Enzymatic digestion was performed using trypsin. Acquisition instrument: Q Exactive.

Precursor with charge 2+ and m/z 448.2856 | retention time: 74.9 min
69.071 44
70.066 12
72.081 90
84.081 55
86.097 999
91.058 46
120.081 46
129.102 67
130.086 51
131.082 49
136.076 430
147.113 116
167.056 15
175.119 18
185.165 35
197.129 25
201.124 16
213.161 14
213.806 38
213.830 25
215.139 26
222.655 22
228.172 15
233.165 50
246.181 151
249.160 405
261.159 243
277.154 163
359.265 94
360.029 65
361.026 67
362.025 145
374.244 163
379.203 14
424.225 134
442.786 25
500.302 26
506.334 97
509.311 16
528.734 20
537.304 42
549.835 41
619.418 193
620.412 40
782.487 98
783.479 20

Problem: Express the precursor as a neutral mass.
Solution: Mass (neutral) 894.557 Da, computed as (m/z − 1.00728) × 2.

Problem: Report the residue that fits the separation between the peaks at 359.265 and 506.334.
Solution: The interval measures 147.069 and matches phenylalanine (F), residue mass 147.068.

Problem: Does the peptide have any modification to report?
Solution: No modification to report.

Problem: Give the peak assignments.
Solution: y1 +K = 147.113, y2 +V = 246.181, y3 +L = 359.265, y4 +F = 506.334, y5 +L = 619.418, y6 +Y = 782.487, b2 +IY = 277.154, b4 +LF = 537.304, y1-H2O = 129.102, y1-NH3 = 130.086, y2-H2O = 228.172, a2 = 249.160, a4 = 509.311, int. LV-CO = 185.165, int. LV = 213.161, int. LF-CO = 233.165, int. LF = 261.159, int. LFL = 374.244, int. YLF = 424.225, immonium V = 72.081, immonium K-NH3 = 84.081, immonium L/I = 86.097, immonium F = 120.081, immonium Y = 136.076

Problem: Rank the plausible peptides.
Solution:
1. IYLFLVK, probability 0.99